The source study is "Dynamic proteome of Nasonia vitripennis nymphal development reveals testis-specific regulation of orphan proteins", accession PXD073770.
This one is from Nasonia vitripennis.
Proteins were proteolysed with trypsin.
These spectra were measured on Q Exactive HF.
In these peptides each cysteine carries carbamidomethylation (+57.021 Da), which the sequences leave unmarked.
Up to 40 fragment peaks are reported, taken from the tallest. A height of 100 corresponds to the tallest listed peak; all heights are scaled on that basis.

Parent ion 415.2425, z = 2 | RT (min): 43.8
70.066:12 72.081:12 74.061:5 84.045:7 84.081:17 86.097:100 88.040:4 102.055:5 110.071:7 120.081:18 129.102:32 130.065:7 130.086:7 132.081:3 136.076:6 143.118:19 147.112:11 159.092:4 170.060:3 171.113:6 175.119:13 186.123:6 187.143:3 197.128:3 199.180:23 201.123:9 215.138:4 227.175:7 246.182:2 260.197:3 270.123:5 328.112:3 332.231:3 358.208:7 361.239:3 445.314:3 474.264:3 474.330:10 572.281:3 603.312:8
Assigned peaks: 175.12 = y1, 474.26 = y4, 603.31 = y5, 227.18 = b2, 199.18 = a2, 84.05 = E-H2O immonium, 86.10 = L/I immonium, 88.04 = D immonium, 102.06 = E immonium
Top hit: LLELADR
Confidence: 0.80
Other possibilities: something else (0.20)
Precursor neutral mass: 828.470 Da